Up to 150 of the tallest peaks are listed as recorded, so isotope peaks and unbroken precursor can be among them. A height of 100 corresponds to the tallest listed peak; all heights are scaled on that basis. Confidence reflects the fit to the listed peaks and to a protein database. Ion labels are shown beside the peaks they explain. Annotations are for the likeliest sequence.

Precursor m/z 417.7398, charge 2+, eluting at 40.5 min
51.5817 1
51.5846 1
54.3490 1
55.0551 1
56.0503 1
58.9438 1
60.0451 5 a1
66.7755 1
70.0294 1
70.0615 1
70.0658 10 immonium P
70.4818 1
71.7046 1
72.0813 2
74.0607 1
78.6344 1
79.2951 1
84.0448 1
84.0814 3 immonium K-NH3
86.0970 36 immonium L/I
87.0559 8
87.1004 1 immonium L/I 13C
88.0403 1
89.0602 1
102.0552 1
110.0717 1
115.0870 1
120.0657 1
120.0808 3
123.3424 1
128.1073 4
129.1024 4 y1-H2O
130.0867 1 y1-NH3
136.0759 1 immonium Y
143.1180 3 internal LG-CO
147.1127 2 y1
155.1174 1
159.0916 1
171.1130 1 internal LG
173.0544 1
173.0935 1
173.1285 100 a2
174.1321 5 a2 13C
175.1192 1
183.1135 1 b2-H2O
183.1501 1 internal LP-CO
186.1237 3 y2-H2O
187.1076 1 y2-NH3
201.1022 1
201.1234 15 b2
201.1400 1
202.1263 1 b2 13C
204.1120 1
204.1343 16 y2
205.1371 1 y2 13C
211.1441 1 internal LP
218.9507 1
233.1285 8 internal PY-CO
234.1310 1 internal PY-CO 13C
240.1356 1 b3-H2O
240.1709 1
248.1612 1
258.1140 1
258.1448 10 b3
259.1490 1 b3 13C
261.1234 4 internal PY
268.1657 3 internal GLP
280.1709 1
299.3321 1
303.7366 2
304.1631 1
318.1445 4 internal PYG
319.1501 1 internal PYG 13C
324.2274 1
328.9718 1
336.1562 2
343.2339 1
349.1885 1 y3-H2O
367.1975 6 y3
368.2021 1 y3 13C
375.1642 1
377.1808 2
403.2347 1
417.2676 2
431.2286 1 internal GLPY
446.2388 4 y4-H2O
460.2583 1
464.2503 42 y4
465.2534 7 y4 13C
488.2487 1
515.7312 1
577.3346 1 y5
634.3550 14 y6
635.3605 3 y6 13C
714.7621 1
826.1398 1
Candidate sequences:
1) SLGLPYGK - 99%
Mods: none; Chemical formula: C39H63N9O11; Calculated monoisotopic mass: 833.4647 Da; Error: +0.4 ppm; Intensity explained: 86%; Bond coverage: 6 of 7; Measured neutral mass: 833.465 Da; Order taken from the database: S1-L2

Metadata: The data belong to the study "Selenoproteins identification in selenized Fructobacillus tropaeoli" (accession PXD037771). Origin (species): Fructobacillus tropaeoli. Recorded for this sample: strain: CRL 2034; material: cell-free extract; medium: MRSf; time: 24 h growth; extract: size-exclusion chromatography selenium peak fraction, trypsin digest. The sample was digested using trypsin. The instrument was Q Exactive HF, and the fragmentation method was HCD.